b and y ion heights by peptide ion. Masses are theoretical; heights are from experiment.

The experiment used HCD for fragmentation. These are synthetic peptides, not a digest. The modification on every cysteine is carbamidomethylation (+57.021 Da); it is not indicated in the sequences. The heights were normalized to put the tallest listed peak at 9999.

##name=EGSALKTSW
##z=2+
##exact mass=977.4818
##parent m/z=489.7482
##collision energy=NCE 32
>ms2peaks
187.07	1200 "b2"
205.10	9999 "y1"
274.10	400 "b3"
292.13	3501 "y2"
393.18	1200 "y3"
521.27	8197 "y4"
634.36	5600 "y5"
687.37	500 "b7"
705.39	1600 "y6"
774.40	400 "b8"
792.43	700 "y7"
849.45	600 "y8"

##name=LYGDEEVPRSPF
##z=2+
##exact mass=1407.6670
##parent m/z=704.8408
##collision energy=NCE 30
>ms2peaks
166.09	2099 "y1"
263.14	1100 "y2"
277.15	2199 "b2"
334.18	600 "b3"
350.17	200 "y3"
449.20	800 "b4"
506.27	500 "y4"
578.25	300 "b5"
603.32	9999 "y5"
622.30	200 "b11²⁺"
648.30	200 "y11²⁺"
702.39	2400 "y6"
707.29	400 "b6"
806.36	300 "b7"
831.44	2199 "y7"
960.48	1999 "y8"
1075.51	1100 "y9"
1132.53	7299 "y10"
1146.54	200 "b10"
1243.60	200 "b11"
1295.59	900 "y11"

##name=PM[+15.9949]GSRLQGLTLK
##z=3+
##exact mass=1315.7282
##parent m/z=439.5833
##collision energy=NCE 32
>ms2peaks
147.11	9193 "y1"
245.10	2184 "b2"
260.20	3217 "y2"
273.13	345 "b5²⁺"
302.12	115 "b3"
361.24	1723 "y3"
393.70	1265 "b7²⁺"
422.21	4138 "b8²⁺"
478.75	3794 "b9²⁺"
508.32	460 "y9²⁺"
529.28	2644 "b10²⁺"
531.35	1149 "y5"
536.83	9999 "y10²⁺"
610.34	4597 "y11²⁺"
658.33	345 "b6"
659.41	230 "y6"
772.49	345 "y7"
786.39	345 "b7"
843.41	1609 "b8"
956.50	1149 "b9"
1057.55	1034 "b10"

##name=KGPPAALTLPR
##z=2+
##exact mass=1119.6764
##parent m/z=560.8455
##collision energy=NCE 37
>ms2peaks
175.12	500 "y1"
186.12	300 "b2"
272.17	1100 "y2"
283.18	300 "b3"
385.26	500 "y3"
419.76	3601 "y8²⁺"
451.27	200 "b5"
468.29	9198 "y9²⁺"
486.30	1700 "y4"
522.30	100 "b6"
599.39	1600 "y5"
635.39	100 "b7"
670.42	2800 "y6"
736.44	100 "b8"
741.46	2900 "y7"
838.51	9999 "y8"
849.52	200 "b9"
935.57	1200 "y9"
992.59	5600 "y10"

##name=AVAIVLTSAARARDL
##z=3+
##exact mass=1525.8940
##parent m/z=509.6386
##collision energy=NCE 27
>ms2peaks
132.10	200 "y1"
171.11	1800 "b2"
242.15	1200 "b3"
355.23	300 "b4"
430.24	100 "y8²⁺"
454.30	100 "b5"
480.76	700 "y9²⁺"
537.31	1899 "y10²⁺"
586.84	5097 "y11²⁺"
643.38	2700 "y12²⁺"
678.90	9999 "y13²⁺"
728.44	200 "y14²⁺"

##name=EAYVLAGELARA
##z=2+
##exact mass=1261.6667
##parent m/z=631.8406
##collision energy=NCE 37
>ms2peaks
201.09	6699 "b2"
246.16	700 "y2"
317.19	600 "y3"
364.15	5698 "b3"
430.28	1600 "y4"
463.22	800 "b4"
559.32	700 "y5"
616.34	7900 "y6"
687.38	8900 "y7"
800.46	9999 "y8"
899.53	3100 "y9"
1062.59	1700 "y10"

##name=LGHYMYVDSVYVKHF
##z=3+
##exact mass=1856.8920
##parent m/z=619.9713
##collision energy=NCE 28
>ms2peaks
166.09	9999 "y1"
171.11	454 "b2"
303.15	5000 "y2"
308.17	1817 "b3"
347.19	2500 "y5²⁺"
383.17	454 "b6²⁺"
396.72	1136 "y6²⁺"
431.24	2046 "y3"
440.24	2046 "y7²⁺"
471.24	909 "b4"
490.22	1363 "b8²⁺"
497.75	1136 "y8²⁺"
530.31	2046 "y4"
533.74	909 "b9²⁺"
547.29	682 "y9²⁺"
583.27	1363 "b10²⁺"
602.28	2500 "b5"
693.37	7045 "y5"
765.34	5229 "b6"
775.87	1590 "y12²⁺"
792.44	1363 "y6"
846.91	1363 "b14²⁺"
864.41	1363 "b7"
879.47	1817 "y7"
979.43	1590 "b8"
994.50	2500 "y8"
1066.47	1817 "b9"

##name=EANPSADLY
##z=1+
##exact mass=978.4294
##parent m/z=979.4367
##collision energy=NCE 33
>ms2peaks
182.08	300 "y1"
201.09	1500 "b2"
295.17	1200 "y2"
315.13	5097 "b3"
410.19	200 "y3"
412.18	700 "b4"
499.21	1200 "b5"
570.25	1100 "b6"
665.31	9999 "y6"
685.28	2099 "b7"
779.36	300 "y7"
798.36	1800 "b8"

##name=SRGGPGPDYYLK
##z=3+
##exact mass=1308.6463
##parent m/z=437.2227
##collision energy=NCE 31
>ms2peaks
147.11	1300 "y1"
179.60	200 "b4²⁺"
228.12	300 "b5²⁺"
244.14	300 "b2"
256.63	1000 "b6²⁺"
260.20	1400 "y2"
301.16	200 "b3"
305.16	200 "b7²⁺"
358.18	5600 "b4"
362.67	300 "b8²⁺"
399.71	3501 "y6²⁺"
423.26	1000 "y3"
512.26	9999 "b6"
586.32	1899 "y4"
701.35	3000 "y5"
724.34	800 "b8"
798.40	1700 "y6"
855.42	1300 "y7"
887.40	300 "b9"

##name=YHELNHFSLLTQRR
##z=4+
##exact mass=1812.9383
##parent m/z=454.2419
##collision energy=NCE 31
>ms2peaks
175.12	1400 "y1"
280.67	100 "y4²⁺"
301.13	4199 "b2"
337.21	400 "y5²⁺"
386.56	1899 "y9³⁺"
393.75	900 "y6²⁺"
397.68	1300 "b6²⁺"
424.57	600 "y10³⁺"
430.17	1300 "b3"
437.27	8598 "y7²⁺"
462.27	700 "y11³⁺"
505.28	1600 "y12³⁺"
510.80	9999 "y8²⁺"
550.97	3200 "y13³⁺"
560.33	400 "y4"
579.33	1899 "y9²⁺"
636.35	1800 "y10²⁺"
657.30	1100 "b5"
692.89	1600 "y11²⁺"
757.42	1200 "y12²⁺"
794.36	400 "b6"

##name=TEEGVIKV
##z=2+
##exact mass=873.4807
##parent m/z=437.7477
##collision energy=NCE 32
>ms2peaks
118.09	2700 "y1"
231.10	9101 "b2"
246.18	9999 "y2"
359.27	3501 "y3"
360.14	700 "b3"
417.16	1000 "b4"
458.33	400 "y4"
515.36	3501 "y5"
516.23	1200 "b5"
644.40	6899 "y6"
773.44	1400 "y7"

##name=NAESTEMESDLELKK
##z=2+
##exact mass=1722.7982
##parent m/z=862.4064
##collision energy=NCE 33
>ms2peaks
147.11	1600 "y1"
186.09	9999 "b2"
275.21	2600 "y2"
315.13	7099 "b3"
388.29	2400 "y3"
402.16	1200 "b4"
503.21	200 "b5"
517.33	1600 "y4"
546.78	200 "y9²⁺"
611.31	300 "y10²⁺"
630.42	2400 "y5"
632.25	500 "b6"
661.83	800 "y11²⁺"
745.45	900 "y6"
763.29	300 "b7"
769.87	1300 "y13²⁺"
805.38	1100 "y14²⁺"
832.48	3701 "y7"
892.34	200 "b8"
961.52	4099 "y8"
1092.56	5600 "y9"
1094.39	200 "b10"
1221.60	3401 "y10"
1322.65	3401 "y11"
1336.52	100 "b12"
1409.68	5497 "y12"
1538.73	1999 "y13"

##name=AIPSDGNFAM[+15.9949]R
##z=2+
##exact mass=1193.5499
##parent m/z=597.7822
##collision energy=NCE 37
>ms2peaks
175.12	2632 "y1"
185.13	1754 "b2"
322.15	526 "y2"
393.19	2280 "y3"
505.72	4736 "y9²⁺"
540.26	2106 "y4"
541.26	351 "b6"
654.30	702 "y5"
711.32	4560 "y6"
826.35	5087 "y7"
913.38	9999 "y8"
1010.44	2456 "y9"